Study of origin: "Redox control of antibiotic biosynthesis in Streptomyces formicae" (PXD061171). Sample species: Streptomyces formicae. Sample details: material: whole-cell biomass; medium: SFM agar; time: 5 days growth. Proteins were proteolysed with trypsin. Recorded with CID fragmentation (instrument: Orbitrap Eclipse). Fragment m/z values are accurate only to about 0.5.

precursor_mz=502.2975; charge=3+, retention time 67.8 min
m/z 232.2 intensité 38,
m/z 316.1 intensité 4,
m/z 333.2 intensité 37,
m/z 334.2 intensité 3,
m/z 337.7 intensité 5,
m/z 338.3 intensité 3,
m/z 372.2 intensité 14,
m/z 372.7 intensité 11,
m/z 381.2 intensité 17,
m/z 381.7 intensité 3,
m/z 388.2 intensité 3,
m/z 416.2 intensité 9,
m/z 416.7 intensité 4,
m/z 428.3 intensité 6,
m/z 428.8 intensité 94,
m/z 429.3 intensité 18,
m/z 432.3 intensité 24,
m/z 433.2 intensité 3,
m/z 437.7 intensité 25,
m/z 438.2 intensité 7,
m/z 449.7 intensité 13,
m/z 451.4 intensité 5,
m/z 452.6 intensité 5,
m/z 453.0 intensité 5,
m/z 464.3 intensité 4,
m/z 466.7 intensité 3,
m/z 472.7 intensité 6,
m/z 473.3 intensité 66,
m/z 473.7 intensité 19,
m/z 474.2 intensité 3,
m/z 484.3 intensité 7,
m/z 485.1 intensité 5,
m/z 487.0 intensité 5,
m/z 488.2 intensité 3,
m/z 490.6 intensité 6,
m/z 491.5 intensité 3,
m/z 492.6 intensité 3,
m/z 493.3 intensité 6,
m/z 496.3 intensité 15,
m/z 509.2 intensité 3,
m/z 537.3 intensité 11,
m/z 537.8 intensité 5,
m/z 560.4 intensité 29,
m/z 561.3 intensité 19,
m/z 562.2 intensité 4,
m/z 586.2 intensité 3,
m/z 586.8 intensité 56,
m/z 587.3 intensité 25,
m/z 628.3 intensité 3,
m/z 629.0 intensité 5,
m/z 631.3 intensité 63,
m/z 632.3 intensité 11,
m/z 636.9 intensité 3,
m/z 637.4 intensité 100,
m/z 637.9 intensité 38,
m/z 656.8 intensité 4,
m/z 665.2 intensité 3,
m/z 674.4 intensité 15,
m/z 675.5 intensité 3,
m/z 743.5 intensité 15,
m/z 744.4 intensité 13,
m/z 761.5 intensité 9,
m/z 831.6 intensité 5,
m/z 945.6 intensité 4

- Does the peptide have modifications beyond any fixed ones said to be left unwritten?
  Yes. Modification list: a TMTpro tag on the N-terminus.

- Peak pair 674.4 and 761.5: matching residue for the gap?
  The interval measures 87.1 and matches serine (S), residue mass 87.0.

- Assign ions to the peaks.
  {"637.4": "b11++", "428.8": "b7-H2O++", "631.3": "y6+", "586.8": "b10++", "232.2": "y2+", "333.2": "y3+", "560.4": "y5+", "437.7": "b7++", "432.3": "y4+", "473.7": "b8++", "381.2": "b6++", "496.3": "precursor-H2O+++", "674.4": "b5+", "743.5": "b6-H2O+", "372.2": "b6-H2O++", "537.3": "b9++", "632.3": "y6+ 13C", "416.2": "y8++", "761.5": "b6+", "831.6": "y8+", "945.6": "b8+", "675.5": "b5+ 13C", "433.2": "y4+ 13C"}

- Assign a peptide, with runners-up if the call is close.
  (tmtpro)-GGAALSIAQVTGR
How sure: 99%

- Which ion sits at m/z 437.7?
  You are looking at b7++ at m/z 437.7, which corresponds to the first 7 residues (GGAALSI), charge 2+.

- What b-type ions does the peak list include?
  b5, b6, b7, b8, b9, b10 and b11.

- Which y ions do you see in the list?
  y2, y3, y4, y5, y6 and y8.